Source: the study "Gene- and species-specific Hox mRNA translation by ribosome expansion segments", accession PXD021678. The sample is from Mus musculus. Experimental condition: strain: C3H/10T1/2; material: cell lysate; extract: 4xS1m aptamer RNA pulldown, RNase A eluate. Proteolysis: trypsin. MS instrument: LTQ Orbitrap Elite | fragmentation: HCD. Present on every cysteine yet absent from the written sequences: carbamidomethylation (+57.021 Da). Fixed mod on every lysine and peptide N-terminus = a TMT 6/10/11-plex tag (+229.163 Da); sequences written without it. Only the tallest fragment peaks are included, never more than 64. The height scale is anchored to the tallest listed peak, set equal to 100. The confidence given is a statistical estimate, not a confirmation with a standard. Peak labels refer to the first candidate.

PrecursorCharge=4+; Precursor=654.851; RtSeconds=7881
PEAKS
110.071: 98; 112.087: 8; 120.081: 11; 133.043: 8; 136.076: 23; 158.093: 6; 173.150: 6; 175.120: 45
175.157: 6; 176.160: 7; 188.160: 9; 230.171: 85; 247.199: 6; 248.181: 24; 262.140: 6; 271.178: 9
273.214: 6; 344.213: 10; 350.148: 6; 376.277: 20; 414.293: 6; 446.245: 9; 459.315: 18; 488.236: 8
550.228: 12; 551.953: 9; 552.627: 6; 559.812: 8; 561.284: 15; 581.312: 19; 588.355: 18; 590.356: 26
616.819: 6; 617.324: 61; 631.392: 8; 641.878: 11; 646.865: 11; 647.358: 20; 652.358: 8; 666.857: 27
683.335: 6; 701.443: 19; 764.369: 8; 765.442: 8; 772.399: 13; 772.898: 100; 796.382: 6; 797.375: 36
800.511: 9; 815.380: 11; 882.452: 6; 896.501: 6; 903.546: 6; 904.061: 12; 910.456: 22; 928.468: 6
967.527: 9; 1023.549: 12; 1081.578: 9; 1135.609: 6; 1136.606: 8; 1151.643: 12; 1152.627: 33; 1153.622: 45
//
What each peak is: 376.277 (y1 +K) | 652.358 (y3 +EM[Oxidation]) | 765.442 (y4 +L) | 446.245 (b2 +TD) | 559.812 (b6(2+)) | 617.324 (b7(2+) +D) | 666.857 (b8(2+) +V) | 772.898 (b10(2+) +PD) | 561.284 (b11(3+) +H) | 459.315 (y2-CH4SO) | 588.355 (y3-CH4SO) | 701.443 (y4-CH4SO) | 800.511 (y5-CH4SO) | 350.148 (PDH internal) | 110.071 (immonium H) | 230.171 (whole tag)
Rank 1: TDEEGKDVPDHAVLEM[Oxidation]K [99%]
Mods: oxidation on M16 | Formula: C104[13C]12H189N24[15N]3O38S | Matched intensity: 46% | Bonds covered: 9 of 16 | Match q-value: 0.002 | Taxon: Mus musculus | Observed mass: 2615.375 Da | Order not shown by the fragments: T1-D2, E3-K6, P9-D10, A12-V13, E15-M16